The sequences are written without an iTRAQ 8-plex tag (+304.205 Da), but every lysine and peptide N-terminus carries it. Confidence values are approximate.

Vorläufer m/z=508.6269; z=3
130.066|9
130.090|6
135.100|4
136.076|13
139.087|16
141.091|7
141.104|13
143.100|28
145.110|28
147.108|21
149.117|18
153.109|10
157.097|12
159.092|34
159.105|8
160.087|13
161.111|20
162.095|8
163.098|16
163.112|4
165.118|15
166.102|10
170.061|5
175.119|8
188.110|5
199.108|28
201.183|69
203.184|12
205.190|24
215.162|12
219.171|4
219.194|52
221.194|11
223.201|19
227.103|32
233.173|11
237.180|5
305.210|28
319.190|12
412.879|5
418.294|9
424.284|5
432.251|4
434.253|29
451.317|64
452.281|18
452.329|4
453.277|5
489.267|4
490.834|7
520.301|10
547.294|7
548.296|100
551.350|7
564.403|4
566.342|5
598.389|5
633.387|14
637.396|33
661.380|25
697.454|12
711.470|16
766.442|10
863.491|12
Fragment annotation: 548.30 [b2]; 451.32 [y1]; 159.09 [imm W]; 637.40 [y2]; 434.25 [b1]; 305.21 [cleaved tag]; 661.38 [b3]; 633.39 [a3]; 863.49 [y4]; 520.30 [a2]; 766.44 [y3]; 432.25 [y4^2]
First choice: ENIPEWK (near certain, 99%)
PTMs: only the fixed ones; Chemical formula: C56[13C]14H110N16[15N]2O19; Mass error: -1.1 ppm; Intensity explained: 34%; Order not fixed by the main ion series: none

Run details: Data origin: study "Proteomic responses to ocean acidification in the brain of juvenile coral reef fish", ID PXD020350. The sample analysed here came from Acanthochromis polyacanthus. Proteins were subjected to digestion with trypsin. MS/MS acquired on Q Exactive HF.